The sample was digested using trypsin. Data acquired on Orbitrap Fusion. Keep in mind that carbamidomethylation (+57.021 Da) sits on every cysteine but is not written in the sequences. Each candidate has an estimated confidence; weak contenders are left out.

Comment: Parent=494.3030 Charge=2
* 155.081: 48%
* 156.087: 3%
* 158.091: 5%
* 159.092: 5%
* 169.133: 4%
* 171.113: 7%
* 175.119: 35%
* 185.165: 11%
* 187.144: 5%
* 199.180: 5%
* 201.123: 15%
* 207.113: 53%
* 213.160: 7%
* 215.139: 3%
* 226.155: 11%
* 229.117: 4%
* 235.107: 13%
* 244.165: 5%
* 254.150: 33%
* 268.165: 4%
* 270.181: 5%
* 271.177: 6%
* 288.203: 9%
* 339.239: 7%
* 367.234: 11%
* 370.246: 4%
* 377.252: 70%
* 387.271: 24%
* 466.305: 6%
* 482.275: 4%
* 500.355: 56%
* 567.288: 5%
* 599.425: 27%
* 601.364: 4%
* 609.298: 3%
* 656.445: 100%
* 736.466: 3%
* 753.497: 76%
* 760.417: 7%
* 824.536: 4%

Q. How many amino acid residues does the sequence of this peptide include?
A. 9 residues.

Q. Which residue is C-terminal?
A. R = arginine.

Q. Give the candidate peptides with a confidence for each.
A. YAPGVLVIR
Conf.: 0.99

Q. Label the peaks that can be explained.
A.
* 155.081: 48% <internal-PG>
* 156.087: 3% <internal-PG isotope>
* 158.091: 5% <y1-17>
* 159.092: 5% <?>
* 169.133: 4% <?>
* 171.113: 7% <?>
* 175.119: 35% <y1>
* 185.165: 11% <internal-VL-28>
* 187.144: 5% <?>
* 199.180: 5% <?>
* 201.123: 15% <?>
* 207.113: 53% <a2>
* 213.160: 7% <internal-VL>
* 215.139: 3% <?>
* 226.155: 11% <?>
* 229.117: 4% <?>
* 235.107: 13% <b2>
* 244.165: 5% <?>
* 254.150: 33% <internal-PGV>
* 268.165: 4% <?>
* 270.181: 5% <internal-GVL>
* 271.177: 6% <y2-17>
* 288.203: 9% <y2>
* 339.239: 7% <?>
* 367.234: 11% <internal-PGVL>
* 370.246: 4% <y3-17>
* 377.252: 70% <y7(2+)>
* 387.271: 24% <y3>
* 466.305: 6% <internal-PGVLV>
* 482.275: 4% <?>
* 500.355: 56% <y4>
* 567.288: 5% <?>
* 599.425: 27% <y5>
* 601.364: 4% <?>
* 609.298: 3% <?>
* 656.445: 100% <y6>
* 736.466: 3% <y7-17>
* 753.497: 76% <y7>
* 760.417: 7% <?>
* 824.536: 4% <y8>

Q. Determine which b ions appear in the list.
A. b2.